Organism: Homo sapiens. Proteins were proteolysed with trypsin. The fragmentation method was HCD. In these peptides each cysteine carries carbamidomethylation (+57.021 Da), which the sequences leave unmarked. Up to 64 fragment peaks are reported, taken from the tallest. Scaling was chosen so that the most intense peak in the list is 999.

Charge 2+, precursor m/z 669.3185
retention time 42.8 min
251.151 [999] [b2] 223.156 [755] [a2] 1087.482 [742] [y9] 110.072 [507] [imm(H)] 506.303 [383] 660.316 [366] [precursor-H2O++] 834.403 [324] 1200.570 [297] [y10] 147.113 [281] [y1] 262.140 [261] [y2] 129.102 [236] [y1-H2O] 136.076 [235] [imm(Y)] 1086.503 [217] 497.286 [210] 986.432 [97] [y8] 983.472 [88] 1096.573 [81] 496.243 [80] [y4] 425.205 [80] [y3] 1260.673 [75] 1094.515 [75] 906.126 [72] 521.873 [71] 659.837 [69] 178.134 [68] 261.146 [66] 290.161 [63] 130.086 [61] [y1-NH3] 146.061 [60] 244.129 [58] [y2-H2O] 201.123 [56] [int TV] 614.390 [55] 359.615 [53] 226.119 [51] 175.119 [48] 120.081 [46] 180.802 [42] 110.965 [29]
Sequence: HLTVQ(deam)MMAYDK
Certainty: confident
Molecular formula: C58H92N14O18S2
Calculated monoisotopic mass: 1336.6155 Da
Error: +5.2 ppm
Matched intensity: 69%
Bond coverage: 7 of 10
Source protein: Voltage-dependent L-type calcium channel subunit beta-3 (CACNB3, P54284)
Location: 314-324
Protein's organism: Homo sapiens
Order taken from the database: V4-M7